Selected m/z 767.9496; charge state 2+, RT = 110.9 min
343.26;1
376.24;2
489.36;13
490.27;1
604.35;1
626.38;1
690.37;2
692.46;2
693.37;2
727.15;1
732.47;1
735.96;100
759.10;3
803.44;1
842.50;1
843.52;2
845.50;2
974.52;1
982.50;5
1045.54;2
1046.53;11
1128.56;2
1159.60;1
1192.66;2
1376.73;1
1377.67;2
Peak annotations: [(376.24, "y1"), (489.36, "y2"), (604.35, "y3"), (343.26, "b1"), (690.37, "b4"), (803.44, "b5"), (1046.53, "b7"), (1159.60, "b8"), (759.10, "parent-H2O^2")]
Putative peptide: [TMT6plex]-LM[Oxidation]AEIQDLK[TMT6plex]
Conf.: 99%
Modifications: a TMT 6/10/11-plex tag on the N-terminus, oxidation on M2 and a TMT 6/10/11-plex tag on K9
Molecular formula: C62[13C]8H121N13[15N]2O20S
Matched intensity: 21%
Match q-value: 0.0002
Source protein: THO complex subunit 5 (THOC5, Q13769)
Position in protein: 65-73

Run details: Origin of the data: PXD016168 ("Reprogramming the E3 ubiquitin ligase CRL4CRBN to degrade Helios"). Species sampled: Homo sapiens. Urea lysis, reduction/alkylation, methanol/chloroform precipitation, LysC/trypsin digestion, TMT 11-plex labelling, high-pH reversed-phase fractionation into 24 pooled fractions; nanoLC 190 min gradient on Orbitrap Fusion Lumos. Recorded for this sample: run type: fraction series; strain: Jurkat; material: cells; health: T-cell acute lymphoblastic leukemia cell line; time: 4 hours; tmt channels: vehicle (DMSO) x3, ALV1 1 µM, ALV2 1 µM; fraction: 5. Proteolysis: trypsin. Fragmentation was carried out by CID, with Orbitrap Fusion Lumos as the instrument. Fragment tolerance: 0.5 m/z.